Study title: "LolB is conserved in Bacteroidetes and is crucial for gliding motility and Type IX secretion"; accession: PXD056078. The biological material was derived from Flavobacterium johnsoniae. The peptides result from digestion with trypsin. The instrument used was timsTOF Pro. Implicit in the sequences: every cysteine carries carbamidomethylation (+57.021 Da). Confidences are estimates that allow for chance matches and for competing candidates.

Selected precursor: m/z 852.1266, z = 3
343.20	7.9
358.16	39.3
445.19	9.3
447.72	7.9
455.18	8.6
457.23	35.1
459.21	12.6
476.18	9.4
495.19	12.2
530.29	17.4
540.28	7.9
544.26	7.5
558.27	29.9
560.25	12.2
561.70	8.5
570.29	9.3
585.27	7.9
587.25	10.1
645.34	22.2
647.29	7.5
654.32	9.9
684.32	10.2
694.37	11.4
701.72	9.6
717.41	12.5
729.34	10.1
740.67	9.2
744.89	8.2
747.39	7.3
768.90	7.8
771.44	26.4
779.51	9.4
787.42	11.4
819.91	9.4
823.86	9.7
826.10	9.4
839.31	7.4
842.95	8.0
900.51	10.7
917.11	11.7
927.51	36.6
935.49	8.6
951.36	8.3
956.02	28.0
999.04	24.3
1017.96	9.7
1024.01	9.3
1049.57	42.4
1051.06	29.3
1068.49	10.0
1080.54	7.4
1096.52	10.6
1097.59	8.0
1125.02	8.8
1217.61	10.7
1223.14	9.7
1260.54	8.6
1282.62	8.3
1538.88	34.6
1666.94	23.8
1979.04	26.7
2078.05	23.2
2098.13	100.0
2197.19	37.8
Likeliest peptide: LDEVTSGWQPSDLIIIAARPGMGK
Match confidence: fairly confident, 90%
Other candidates: none close
Modifications: none | Formula: C113H184N30O35S | Calculated monoisotopic mass: 2553.3261 Da | Precursor mass error: +12.5 ppm | Backbone bonds with an ion: 8 of 23 | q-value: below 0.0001 | Source protein: Replicative DNA helicase (SAMN05444388_10320, A0A1M7E2D5) | Protein positions: 208-231 | Protein's organism: Flavobacterium johnsoniae | Observed mass: 2553.358 Da
Labelled peaks:
* 2098.13 = y20
* 1049.57 = y20^2+
* 358.16 = b3
* 2197.19 = y21
* 457.23 = b4
* 1538.88 = y15
* 558.27 = b5
* 1979.04 = y19-H2O
* 999.04 = y19^2+
* 1666.94 = y16
* 645.34 = y6
* 787.42 = y8
* 900.51 = y9
* 684.32 = b7-H2O
* 445.19 = int DEVT
* 540.28 = b5-H2O